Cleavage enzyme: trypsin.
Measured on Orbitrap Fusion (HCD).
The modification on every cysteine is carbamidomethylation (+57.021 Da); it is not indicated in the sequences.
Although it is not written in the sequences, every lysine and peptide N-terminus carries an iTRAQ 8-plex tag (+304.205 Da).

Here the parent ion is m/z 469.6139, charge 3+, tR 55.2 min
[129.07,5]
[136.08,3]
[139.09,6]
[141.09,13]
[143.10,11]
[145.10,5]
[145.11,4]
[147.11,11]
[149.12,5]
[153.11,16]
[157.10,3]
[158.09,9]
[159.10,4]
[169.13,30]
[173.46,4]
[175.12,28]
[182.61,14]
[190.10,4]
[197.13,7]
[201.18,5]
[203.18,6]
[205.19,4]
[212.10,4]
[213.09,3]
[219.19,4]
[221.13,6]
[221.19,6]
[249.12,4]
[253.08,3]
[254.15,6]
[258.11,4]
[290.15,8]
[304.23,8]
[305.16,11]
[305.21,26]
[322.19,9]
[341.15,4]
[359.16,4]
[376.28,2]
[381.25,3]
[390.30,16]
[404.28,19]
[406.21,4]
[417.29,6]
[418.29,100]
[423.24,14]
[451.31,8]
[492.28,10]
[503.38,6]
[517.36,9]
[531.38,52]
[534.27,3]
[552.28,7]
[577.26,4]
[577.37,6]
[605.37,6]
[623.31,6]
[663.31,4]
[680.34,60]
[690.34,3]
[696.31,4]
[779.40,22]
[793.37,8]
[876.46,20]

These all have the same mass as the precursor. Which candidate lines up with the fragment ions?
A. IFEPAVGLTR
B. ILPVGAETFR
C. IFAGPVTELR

B: ILPVGAETFR. Matched fragment ions of the b and y series: 2 for A, 9 for B and 2 for C.

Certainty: 99%
Labelled peaks: 129.07 internal-GA | 157.10 internal-VG | 158.09 y1-NH3 | 169.13 internal-PV-CO | 175.12 y1 | 197.13 internal-PV | 221.13 internal-TF-CO | 249.12 internal-TF | 254.15 internal-PVG | 258.11 internal-GAE | 305.16 y2-NH3 | 322.19 y2 | 359.16 internal-GAET | 406.21 y3-NH3 | 423.24 y3 | 503.38 a2 | 531.38 b2 | 534.27 y4-H2O | 552.28 y4 | 623.31 y5 | 663.31 y6-NH3 | 680.34 y6 | 779.40 y7 | 876.46 y8